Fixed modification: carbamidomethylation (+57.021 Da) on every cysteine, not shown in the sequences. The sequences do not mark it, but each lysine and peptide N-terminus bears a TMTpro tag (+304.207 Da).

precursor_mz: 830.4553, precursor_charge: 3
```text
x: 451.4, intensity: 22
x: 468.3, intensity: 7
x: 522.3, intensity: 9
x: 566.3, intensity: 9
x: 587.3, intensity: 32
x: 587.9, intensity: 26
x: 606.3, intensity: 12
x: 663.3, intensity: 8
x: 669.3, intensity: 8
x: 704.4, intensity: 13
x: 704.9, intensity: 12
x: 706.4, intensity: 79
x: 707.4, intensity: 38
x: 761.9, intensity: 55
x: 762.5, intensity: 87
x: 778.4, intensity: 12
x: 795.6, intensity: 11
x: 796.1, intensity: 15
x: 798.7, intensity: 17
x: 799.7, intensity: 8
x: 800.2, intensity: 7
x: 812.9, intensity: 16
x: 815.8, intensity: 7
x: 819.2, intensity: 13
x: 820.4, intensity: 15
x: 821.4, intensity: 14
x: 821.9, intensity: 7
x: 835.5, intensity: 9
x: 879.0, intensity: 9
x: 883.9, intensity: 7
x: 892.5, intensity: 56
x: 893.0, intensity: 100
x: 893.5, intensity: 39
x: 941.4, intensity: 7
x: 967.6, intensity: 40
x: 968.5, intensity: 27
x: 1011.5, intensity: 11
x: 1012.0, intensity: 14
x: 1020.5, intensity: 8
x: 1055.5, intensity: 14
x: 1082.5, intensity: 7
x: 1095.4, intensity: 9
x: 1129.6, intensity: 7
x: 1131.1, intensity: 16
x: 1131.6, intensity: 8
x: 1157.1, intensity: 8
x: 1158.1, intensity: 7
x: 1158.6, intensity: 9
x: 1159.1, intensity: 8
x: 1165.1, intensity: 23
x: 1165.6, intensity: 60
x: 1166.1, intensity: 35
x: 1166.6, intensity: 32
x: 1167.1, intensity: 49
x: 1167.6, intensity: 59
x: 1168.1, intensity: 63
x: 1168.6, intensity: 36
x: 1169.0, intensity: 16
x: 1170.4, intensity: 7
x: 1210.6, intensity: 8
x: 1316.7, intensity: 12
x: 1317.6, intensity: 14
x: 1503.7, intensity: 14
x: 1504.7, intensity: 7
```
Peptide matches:
#1 YTGKDYADFNPSAK, 99%
PTMs: only the fixed ones | Theoretical neutral mass: 2488.3420 Da | Mass error: +0.8 ppm | Matched intensity: 34% | Cleavages seen: 9 of 13 | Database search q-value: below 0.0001 | Observed mass: 2488.344 Da
Ions assigned: y1 (451.4), b1 (468.3), y2 (522.3), b5 2+ (587.3), b7 2+ (704.4), y4 (706.4), y4 isotope (707.4), b8 2+ (761.9), y5 (820.4), b9 2+ (835.5), b10 2+ (893.0), b11 2+ (941.4), y6 (967.6), y6 isotope (968.5), b13 2+ (1020.5), y7 (1082.5), y9 (1316.7)

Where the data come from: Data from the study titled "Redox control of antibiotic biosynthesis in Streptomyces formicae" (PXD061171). Derived from Streptomyces formicae. Conditions of this sample: material: whole-cell biomass; medium: SFM agar; time: 5 days growth. The proteins had been digested by trypsin. Instrument = Orbitrap Eclipse; fragmentation = CID. MS2 resolution: low (0.5 m/z tolerance).